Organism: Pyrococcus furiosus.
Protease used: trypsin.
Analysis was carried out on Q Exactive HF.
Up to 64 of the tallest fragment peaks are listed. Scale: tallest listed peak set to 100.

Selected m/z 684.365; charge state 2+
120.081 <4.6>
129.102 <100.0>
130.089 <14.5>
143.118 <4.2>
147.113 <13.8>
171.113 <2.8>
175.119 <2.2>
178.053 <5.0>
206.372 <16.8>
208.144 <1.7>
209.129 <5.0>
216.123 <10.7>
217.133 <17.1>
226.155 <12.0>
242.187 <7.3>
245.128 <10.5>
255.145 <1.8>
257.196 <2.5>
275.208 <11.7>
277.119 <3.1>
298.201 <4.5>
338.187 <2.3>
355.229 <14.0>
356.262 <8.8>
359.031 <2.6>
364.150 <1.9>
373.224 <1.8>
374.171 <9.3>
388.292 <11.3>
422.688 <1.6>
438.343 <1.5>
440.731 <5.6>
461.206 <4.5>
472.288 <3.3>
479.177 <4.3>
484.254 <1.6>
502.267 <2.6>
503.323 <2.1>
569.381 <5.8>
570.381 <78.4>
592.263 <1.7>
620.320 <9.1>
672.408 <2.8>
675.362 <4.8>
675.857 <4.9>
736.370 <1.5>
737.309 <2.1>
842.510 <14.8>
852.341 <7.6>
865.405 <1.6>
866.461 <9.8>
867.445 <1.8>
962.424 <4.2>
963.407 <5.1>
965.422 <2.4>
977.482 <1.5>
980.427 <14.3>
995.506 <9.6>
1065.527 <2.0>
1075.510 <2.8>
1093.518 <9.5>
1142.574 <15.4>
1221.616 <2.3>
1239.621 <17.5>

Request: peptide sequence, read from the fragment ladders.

The precursor at m/z 684.365 with charge 2+ has a neutral mass of 1366.715 Da.

The y ladder begins at 19.018 (water plus a proton) and is read from the C-terminus:
y1 147.113: +128.095 = K
y2 275.208: +128.095 = K
y3 388.292: +113.084 = L/I
y4 503.323: +115.031 = D
y? 866.461: +363.138 = an unassigned stretch
y? 995.506: +129.045 = E
y? 1142.574: +147.068 = F
y? 1239.621: +97.047 = P
How far from the last y ion to MH+? 128.10 = K

b ions, from the N-terminus, starting at a proton (1.007):
b2 226.155: +225.148 = a gap that could be K + P
b3 373.224: +147.069 = F
b4 502.267: +129.043 = E
b6 736.370: +234.103 = a gap that could be A + Y, or F + S, or H + P
b7 865.405: +129.035 = E
b8 980.427: +115.022 = D
b9 1093.518: +113.091 = L/I
b10 1221.616: +128.098 = K
Whole peptide (MH+, less water) minus the last b ion: 128.10 = K

Combined: KPFE[234.103 Da]EDLKK. These steps give only the mass of each gap. Each L may be isoleucine.

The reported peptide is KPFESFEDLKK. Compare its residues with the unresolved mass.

The gap of 234.103 is SF, calculated 234.100.
Peptide mass: 1366.713 Da (calculated).

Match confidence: very high
Explained peaks:
m/z 129.10: y1-H2O
m/z 1239.62: y10
m/z 1142.57: y9
m/z 980.43: b8
m/z 147.11: y1
m/z 226.16: b2
m/z 275.21: y2
m/z 388.29: y3
m/z 866.46: y7
m/z 995.51: y8
m/z 1093.52: b9
m/z 374.17: internal PFE
m/z 620.32: y10++
m/z 963.41: b8-NH3
m/z 209.13: b2-NH3
m/z 675.86: p-NH3++
m/z 675.36: p-H2O++
m/z 120.08: imm. F
m/z 461.21: internal PFES
m/z 479.18: internal SFED
m/z 962.42: b8-H2O
m/z 1075.51: b9-H2O
m/z 502.27: b4
m/z 257.20: y2-H2O
m/z 1221.62: b10
m/z 503.32: y4
m/z 1065.53: a9
m/z 364.15: internal FES
m/z 373.22: b3
m/z 208.14: b2-H2O
m/z 484.25: b4-H2O
m/z 865.41: b7
m/z 736.37: b6